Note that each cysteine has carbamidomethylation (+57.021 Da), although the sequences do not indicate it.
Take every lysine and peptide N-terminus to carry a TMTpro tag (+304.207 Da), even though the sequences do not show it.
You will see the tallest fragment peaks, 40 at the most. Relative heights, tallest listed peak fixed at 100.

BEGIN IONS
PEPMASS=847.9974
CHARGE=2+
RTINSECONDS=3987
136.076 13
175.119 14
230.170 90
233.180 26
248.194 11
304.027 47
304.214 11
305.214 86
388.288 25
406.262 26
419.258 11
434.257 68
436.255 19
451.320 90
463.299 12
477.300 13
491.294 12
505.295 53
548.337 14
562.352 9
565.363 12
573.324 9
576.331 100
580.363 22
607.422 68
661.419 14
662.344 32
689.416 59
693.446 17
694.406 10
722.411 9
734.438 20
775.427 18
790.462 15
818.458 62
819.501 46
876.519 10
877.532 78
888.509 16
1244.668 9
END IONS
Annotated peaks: 451.320: y1 +K, 580.363: y2 +E, 693.446: y3 +L, 877.532: y5 +PS, 434.257: b1 +E, 505.295: b2 +A, 576.331: b3 +A, 689.416: b4 +L, 818.458: b5 +E, 1244.668: b9, 562.352: y2-H2O, 406.262: a1, 477.300: a2, 548.337: a3, 661.419: a4, 790.462: a5, 305.214: tag ion
Assignment: EAALEPSLEK (prob. 99%)
Molecular formula: C63[13C]14H129N13[15N]4O24
Theoretical neutral mass: 1693.9747 Da
Precursor error: +3.2 ppm
Intensity explained: 57%
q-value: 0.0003
From protein: Growth hormone-inducible transmembrane protein (Ghitm, Q5XIA8)

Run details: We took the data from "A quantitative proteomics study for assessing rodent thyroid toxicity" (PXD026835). Origin (species): Rattus norvegicus. Sample conditions: strain: Wistar (RjHan:WI), male; material: liver; fraction: 1. Peptides were generated by digestion with trypsin. How were the spectra acquired? On Q Exactive HF, using HCD.